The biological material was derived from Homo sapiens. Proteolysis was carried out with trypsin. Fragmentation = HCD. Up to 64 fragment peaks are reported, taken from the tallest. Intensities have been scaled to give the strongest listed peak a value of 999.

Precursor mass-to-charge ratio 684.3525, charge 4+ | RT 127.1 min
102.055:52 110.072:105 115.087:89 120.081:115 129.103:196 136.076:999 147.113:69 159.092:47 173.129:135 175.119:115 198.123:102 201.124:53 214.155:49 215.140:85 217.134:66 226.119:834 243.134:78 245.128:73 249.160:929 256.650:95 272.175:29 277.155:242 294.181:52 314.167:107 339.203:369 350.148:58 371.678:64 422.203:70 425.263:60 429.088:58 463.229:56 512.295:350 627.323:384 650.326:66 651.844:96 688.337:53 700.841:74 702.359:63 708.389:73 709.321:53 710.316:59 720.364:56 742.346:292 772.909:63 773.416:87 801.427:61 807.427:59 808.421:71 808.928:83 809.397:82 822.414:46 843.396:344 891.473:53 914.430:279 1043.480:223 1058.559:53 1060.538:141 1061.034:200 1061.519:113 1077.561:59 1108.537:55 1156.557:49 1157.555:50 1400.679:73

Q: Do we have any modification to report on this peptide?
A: Affirmative: deamidation on N19.

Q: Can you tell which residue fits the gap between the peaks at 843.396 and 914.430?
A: The distance between the peaks is 71.034, which fits the residue mass of alanine (A), 71.037.

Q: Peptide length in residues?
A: It contains 23 residues.

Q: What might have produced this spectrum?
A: IYPQIPDHLKEPFLEATDN[+0.9840]SHLR
Posterior probability: 0.99
Runners-up: none in contention

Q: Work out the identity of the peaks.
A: 175.119 is y1, 425.263 is y3, 512.295 is y4, 256.650 is y4++, 627.323 is y5, 314.167 is y5++, 742.346 is y6, 371.678 is y6++, 843.396 is y7, 422.203 is y7++, 914.430 is y8, 1043.480 is y9, 1156.557 is y10, 1400.679 is y12, 700.841 is y12++, 1060.538 is y18++, 277.155 is b2, 1077.561 is b9, 1108.537 is y19-NH3++, 249.160 is a2, 198.123 is int PQ-CO, 215.140 is int LE-CO, 217.134 is int PF-CO, 226.119 is int PQ, 243.134 is int LE, 245.128 is int PF, 339.203 is int PQI, 350.148 is int PDH, 463.229 is int IPDH, 688.337 is int PQIPDH, 720.364 is int PDHLKE, 102.055 is Imm-E, 110.072 is Imm-H, 120.081 is Imm-F, 136.076 is Imm-Y, 1061.034 is y18++ isotope, 1157.555 is y10 isotope

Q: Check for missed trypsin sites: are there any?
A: After K10; 1 in total.

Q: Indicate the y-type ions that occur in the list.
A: y1, y3, y4, y5, y6, y7, y8, y9, y10, y12 and y18.

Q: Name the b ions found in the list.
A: b2 and b9.